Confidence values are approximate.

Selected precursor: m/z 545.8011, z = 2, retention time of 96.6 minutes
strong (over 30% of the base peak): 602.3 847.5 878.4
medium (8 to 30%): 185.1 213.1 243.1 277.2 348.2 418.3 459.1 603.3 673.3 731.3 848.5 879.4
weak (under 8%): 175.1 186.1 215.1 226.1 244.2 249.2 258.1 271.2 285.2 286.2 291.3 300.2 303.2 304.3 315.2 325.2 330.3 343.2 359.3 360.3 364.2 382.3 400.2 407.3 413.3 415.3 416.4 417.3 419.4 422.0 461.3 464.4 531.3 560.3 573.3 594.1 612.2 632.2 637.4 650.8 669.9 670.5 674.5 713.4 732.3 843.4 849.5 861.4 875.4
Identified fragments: 175.1 [y1 +R], 418.3 [y3 +NE], 531.3 [y4 +L], 602.3 [y5 +A], 731.3 [y6 +E], 878.4 [y7 +F], 213.1 [b2 +LV], 360.3 [b3 +F], 560.3 [b5 +EA], 673.3 [b6 +L], 400.2 [y3-H2O], 713.4 [y6-H2O], 861.4 [y7-NH3], 185.1 [a2], 461.3 [a4], 419.4 [y3 M+1], 603.3 [y5 M+1], 674.5 [b6 M+1], 732.3 [y6 M+1], 879.4 [y7 M+1]
Best match: LVFEALNER
Conf.: almost certain, 99%
Error: +5.3 ppm; Share of listed intensity explained: 52%; Backbone bonds with an ion: 6 of 8; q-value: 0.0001; Observed mass: 1089.588 Da

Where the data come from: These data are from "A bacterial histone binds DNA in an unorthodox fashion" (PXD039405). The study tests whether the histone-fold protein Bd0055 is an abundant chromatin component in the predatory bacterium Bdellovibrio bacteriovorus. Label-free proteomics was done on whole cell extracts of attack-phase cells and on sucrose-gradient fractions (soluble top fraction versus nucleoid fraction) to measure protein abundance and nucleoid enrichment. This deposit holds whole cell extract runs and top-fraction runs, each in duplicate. The peptides come from proteins digested with trypsin. Precursors were fragmented using CID. Fragment tolerance: 0.5 m/z.